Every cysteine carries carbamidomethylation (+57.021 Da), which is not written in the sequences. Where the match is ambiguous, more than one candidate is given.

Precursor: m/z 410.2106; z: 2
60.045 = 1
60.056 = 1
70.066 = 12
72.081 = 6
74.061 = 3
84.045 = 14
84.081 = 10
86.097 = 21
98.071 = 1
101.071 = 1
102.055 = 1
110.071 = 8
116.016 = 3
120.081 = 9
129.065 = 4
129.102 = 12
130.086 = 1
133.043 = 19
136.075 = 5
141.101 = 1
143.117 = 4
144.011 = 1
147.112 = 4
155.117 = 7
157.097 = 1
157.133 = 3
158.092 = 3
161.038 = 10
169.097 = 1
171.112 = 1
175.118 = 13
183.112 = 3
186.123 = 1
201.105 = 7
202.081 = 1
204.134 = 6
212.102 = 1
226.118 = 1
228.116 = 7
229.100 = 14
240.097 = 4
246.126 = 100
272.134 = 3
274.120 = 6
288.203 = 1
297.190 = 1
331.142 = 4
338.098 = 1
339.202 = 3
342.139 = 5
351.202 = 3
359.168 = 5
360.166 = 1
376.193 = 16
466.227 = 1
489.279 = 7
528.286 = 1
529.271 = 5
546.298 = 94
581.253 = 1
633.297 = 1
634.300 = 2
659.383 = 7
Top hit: CIGISNR (prob. 0.50) / CLGISNR (prob. 0.50)
Precursor neutral mass: 818.407 Da
Interpreted peaks under the best match: S immonium = 60.045; L/I immonium = 86.097; a1 = 133.043; internal-IG-28 = 143.117; y1-17 = 158.092; internal-IG = 171.112; y1 = 175.118; internal-SN = 202.081; a2 = 246.126; y2-17 = 272.134; b2 = 274.120; b3 = 331.142; y3-17 = 359.168; y3 = 376.193; y4 = 489.279; y5-18 = 528.286; y5-17 = 529.271; y5 = 546.298; y6 = 659.383

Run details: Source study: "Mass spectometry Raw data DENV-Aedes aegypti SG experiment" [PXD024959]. The study's record names Aedes aegypti and Dengue virus. The proteins had been digested by trypsin.